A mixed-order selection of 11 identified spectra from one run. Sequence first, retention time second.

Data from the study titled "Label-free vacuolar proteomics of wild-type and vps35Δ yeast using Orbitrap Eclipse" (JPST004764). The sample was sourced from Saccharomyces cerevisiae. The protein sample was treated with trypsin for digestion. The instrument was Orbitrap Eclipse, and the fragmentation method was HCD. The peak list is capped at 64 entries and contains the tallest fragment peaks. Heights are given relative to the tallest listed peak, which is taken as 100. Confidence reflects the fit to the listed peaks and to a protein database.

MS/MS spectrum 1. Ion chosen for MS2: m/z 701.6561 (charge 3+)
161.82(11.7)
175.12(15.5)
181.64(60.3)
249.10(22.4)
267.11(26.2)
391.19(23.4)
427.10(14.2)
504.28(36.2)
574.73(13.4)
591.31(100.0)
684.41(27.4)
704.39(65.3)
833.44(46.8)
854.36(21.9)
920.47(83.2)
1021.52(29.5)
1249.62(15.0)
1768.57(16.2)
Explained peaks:
y1 175.12
y3 391.19
y4 504.28
y5 591.31
y6 704.39
y7 833.44
y8 920.47
y9 1021.52
b2 267.11
b7 854.36
b2-H2O 249.10
Suggested sequence: EHQETTQNNTSELSLSER
Confidence: 99%
RT: 18.4 min

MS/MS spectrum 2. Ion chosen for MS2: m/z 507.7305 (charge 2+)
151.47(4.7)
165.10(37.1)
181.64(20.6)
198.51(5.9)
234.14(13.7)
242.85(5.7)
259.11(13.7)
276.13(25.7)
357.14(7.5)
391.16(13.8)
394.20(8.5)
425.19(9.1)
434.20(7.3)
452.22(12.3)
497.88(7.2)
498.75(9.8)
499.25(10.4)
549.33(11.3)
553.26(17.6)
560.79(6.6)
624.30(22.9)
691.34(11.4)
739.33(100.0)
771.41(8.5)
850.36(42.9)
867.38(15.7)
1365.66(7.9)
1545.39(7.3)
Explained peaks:
y2 234.14
y4 452.22
y5 553.26
y6 624.30
y7 739.33
y8 867.38
y8²⁺ 434.20
b2 276.13
b3 391.16
y8-NH3 850.36
y8-H2O²⁺ 425.19
b2-NH3 259.11
Suggested sequence: FQDATSMSK
Confidence: 99%
RT: 12.1 min

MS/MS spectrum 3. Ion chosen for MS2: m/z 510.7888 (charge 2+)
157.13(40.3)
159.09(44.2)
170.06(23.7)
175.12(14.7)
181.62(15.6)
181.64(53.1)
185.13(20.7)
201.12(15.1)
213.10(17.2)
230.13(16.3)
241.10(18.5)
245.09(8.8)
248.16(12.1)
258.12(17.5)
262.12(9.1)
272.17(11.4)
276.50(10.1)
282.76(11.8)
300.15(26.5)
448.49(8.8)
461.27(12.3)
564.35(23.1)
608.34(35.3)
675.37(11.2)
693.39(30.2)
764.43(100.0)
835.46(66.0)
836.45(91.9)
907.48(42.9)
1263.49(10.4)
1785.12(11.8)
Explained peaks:
y2 248.16
y4 461.27
y5 608.34
y7 836.45
y8 907.48
b2 185.13
b3 300.15
a2 157.13
Suggested sequence: LADIFNVTK
Confidence: 99%
RT: 40.4 min

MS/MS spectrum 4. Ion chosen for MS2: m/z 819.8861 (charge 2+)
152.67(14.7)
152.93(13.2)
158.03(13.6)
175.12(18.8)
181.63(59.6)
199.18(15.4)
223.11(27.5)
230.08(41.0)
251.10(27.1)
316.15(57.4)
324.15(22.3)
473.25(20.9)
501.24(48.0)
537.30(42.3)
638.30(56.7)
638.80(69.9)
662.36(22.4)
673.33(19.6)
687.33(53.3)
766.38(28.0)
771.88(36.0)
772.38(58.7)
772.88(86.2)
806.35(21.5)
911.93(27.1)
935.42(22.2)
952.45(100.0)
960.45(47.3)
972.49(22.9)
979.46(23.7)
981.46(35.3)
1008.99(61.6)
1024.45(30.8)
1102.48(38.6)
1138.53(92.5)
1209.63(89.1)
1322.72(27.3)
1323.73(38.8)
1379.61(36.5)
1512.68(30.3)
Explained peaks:
y4 537.30
y6 766.38
y7 952.45
y8 1138.53
y9²⁺ 638.30
b2 251.10
b4 501.24
b5 687.33
b8 1102.48
b10 1379.61
y7-NH3 935.42
a2 223.11
a4 473.25
y9²⁺+i 638.80
Suggested sequence: SYIHWWNDYNIK
Confidence: 99%
RT: 46.7 min

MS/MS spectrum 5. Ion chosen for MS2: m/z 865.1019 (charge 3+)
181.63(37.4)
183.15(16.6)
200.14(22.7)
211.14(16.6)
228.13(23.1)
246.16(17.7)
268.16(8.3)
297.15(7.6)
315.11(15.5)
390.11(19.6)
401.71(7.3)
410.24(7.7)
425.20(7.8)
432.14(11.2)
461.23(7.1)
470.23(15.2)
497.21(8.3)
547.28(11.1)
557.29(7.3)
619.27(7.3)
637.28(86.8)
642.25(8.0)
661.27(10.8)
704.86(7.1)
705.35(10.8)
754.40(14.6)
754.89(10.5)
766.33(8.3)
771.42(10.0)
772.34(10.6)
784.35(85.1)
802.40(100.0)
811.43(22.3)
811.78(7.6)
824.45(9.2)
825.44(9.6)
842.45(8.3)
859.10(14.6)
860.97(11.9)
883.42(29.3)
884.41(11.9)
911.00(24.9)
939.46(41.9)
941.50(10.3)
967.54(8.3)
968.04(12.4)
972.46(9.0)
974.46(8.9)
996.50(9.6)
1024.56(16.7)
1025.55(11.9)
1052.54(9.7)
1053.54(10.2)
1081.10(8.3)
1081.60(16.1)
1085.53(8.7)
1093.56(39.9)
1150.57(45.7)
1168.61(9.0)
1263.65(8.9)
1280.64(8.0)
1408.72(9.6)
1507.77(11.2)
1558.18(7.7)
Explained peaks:
y3 425.20
y5 637.28
y6 784.35
y7 883.42
y8 996.50
y9 1093.56
y9²⁺ 547.28
y10 1150.57
y11 1263.65
b2 228.13
b5 557.29
b7 771.42
b8 842.45
y5-H2O 619.27
y6-H2O 766.33
b3-H2O 297.15
b4-H2O 410.24
b7-NH3 754.40
b8-H2O 824.45
b8-NH3 825.44
a2 200.14
precursor-H2O³⁺ 859.10
int(PL-CO) 183.15
int(PL) 211.14
int(LGP) 268.16
int(C[+57.0215]ND) 390.11
Suggested sequence: NLSLELTAVC[+57.0215]NDLGPLVFPDYDK
Confidence: 99%
RT: 63.6 min

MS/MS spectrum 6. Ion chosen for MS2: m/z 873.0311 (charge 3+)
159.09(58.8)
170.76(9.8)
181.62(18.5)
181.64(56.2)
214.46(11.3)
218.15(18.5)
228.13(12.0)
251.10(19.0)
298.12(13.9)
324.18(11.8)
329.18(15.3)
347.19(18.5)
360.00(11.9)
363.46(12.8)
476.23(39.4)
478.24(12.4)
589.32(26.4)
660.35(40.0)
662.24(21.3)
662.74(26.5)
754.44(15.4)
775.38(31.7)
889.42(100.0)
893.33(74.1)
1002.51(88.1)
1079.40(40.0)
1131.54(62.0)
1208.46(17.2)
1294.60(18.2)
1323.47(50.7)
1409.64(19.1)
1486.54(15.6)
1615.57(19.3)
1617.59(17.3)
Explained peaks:
y2 218.15
y3 347.19
y4 476.23
y5 589.32
y6 660.35
y7 775.38
y8 889.42
y9 1002.51
y10 1131.54
y11 1294.60
y12 1409.64
b7 893.33
b8 1079.40
b9 1208.46
b10 1323.47
b10²⁺ 662.24
b11 1486.54
b12 1615.57
y3-H2O 329.18
int(LN) 228.13
immonium W 159.09
b10²⁺+i 662.74
Suggested sequence: MTHC[+57.0215]SFEWEDYELNDAIEEAK
Confidence: 99%
RT: 52.8 min

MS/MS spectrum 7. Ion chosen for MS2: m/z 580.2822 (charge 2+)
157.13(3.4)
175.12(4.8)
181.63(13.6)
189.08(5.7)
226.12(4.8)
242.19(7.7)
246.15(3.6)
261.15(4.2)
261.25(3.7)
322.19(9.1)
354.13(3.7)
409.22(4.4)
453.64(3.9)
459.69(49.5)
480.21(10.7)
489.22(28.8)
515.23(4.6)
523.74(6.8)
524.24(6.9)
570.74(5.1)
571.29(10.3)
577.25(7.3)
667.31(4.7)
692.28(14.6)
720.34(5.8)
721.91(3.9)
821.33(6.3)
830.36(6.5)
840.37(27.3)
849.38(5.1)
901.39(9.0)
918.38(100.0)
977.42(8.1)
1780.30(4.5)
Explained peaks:
y1 175.12
y5 577.25
y6 692.28
y7 821.33
y8 918.38
y8²⁺ 459.69
y9²⁺ 523.74
b2 242.19
y9²⁺+i 524.24
Suggested sequence: LKPEDSDAER
Confidence: 99%
Looks chimeric with: ALHSEEYANK (2+, m/z 581.28): y2 261.15, b3 322.19, b4 409.22, b6 667.31, b7 830.36, y7 840.37
RT: 7.1 min

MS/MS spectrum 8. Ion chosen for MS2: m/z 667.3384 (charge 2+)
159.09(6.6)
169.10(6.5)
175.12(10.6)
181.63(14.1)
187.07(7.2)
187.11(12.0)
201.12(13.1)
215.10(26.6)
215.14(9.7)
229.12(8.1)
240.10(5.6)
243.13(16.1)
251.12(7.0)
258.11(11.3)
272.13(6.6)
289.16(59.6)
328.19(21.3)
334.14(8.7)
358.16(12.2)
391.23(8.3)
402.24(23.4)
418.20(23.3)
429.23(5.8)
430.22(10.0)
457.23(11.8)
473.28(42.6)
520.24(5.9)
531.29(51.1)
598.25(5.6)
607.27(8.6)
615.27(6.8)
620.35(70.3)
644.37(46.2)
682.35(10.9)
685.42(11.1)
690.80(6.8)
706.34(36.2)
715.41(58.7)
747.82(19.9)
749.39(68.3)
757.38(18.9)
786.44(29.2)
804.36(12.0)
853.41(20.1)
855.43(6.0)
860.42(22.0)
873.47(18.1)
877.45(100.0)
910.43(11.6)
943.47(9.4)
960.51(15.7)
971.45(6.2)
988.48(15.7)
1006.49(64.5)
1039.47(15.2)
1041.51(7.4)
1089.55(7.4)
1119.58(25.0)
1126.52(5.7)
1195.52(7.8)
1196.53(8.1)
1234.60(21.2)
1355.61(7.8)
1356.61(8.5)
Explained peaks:
y1 175.12
y3 289.16
y4 402.24
y5 473.28
y6 620.35
y7 749.39
y8 877.45
y9 1006.49
y10 1119.58
y11 1234.60
b2 215.10
b3 328.19
b4 457.23
y3-NH3 272.13
y8-NH3 860.42
y8-H2O²⁺ 430.22
y9-H2O 988.48
a2 187.11
int(DL-CO) 201.12
int(LE-CO) 215.14
int(DL) 229.12
int(EQ-H2O) 240.10
int(LE) 243.13
int(EQ) 258.11
int(DLE) 358.16
Suggested sequence: VDLEQEFALGGR
Confidence: 99%
Looks chimeric with: KSEDFVFGESSAALLENR (3+, m/z 666.99): y3 418.20, y4 531.29, b5 607.27, y5 644.37, b6 706.34, y6 715.41, y7 786.44, b7 853.41, y8 873.47, b8 910.43, y9 960.51, b9 1039.47, y10 1089.55, b13 1355.61
RT: 47.3 min

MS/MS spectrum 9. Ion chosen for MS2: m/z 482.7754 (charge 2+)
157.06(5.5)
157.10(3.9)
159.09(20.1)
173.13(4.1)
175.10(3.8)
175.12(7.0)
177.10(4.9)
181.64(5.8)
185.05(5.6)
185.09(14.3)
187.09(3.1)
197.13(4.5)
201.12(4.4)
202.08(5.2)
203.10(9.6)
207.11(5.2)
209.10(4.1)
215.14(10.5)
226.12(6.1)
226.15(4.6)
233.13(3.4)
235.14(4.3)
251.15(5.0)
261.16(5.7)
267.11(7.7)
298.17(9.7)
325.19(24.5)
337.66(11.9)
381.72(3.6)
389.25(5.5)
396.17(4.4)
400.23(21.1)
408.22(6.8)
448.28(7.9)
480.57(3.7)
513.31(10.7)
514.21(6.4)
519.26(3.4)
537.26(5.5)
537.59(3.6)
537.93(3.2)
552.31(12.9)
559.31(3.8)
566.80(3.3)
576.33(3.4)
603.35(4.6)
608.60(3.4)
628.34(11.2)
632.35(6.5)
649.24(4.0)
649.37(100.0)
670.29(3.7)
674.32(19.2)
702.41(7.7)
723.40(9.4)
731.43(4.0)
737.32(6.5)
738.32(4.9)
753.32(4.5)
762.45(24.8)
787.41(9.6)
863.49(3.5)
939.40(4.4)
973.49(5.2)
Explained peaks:
y1 175.12
y3 389.25
y4 552.31
y5 649.37
y5²⁺ 325.19
y6 762.45
y6²⁺ 381.72
y7 863.49
b2 203.10
b2-H2O 185.09
b3-H2O 298.17
a2 175.10
Suggested sequence: TTLPYLTR
Confidence: 99%
RT: 32.5 min

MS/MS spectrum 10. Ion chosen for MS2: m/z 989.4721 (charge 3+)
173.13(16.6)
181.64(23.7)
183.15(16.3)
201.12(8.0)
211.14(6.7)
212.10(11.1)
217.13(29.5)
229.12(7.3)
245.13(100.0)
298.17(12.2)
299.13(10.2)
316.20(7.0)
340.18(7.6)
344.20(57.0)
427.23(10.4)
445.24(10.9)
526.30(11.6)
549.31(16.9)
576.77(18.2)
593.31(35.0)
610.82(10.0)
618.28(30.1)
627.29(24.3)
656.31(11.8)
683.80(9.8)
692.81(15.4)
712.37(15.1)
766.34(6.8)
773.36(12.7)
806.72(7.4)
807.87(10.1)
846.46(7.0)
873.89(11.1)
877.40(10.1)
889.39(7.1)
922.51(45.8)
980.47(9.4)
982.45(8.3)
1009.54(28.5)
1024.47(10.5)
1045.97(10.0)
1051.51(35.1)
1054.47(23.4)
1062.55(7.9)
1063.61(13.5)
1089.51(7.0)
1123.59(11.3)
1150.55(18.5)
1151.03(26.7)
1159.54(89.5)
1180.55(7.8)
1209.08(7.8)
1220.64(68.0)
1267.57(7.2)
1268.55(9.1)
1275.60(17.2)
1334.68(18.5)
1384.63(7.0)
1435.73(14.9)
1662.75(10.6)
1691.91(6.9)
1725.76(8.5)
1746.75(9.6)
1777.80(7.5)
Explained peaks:
y5 549.31
y6 712.37
y8 922.51
y9 1009.54
y10 1123.59
y11 1220.64
y11²⁺ 610.82
y12 1334.68
y13 1435.73
b2 229.12
b8 877.40
b9 1024.47
b10²⁺ 576.77
b11²⁺ 627.29
b12²⁺ 692.81
b13²⁺ 766.34
b15 1746.75
b15²⁺ 873.89
b11-H2O²⁺ 618.28
b12-H2O²⁺ 683.80
b14-H2O²⁺ 807.87
a2 201.12
int(SPL) 298.17
int(PNS) 299.13
Suggested sequence: DLSHMVGHFQTMFTNPNSPLYGAVFR
Confidence: 99%
RT: 61.6 min

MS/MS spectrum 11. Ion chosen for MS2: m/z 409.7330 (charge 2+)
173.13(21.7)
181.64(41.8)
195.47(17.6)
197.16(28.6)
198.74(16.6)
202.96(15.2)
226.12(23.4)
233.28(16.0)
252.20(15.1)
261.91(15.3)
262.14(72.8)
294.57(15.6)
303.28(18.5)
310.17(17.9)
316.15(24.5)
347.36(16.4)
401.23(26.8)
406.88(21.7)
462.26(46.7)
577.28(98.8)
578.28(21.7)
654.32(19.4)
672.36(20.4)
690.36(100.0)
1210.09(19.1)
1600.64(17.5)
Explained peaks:
y2 262.14
y4 462.26
y5 577.28
y6 690.36
b6 672.36
precursor-NH3²⁺ 401.23
int(LDS) 316.15
Suggested sequence: KLDSLDK
Confidence: 98%
RT: 3.4 min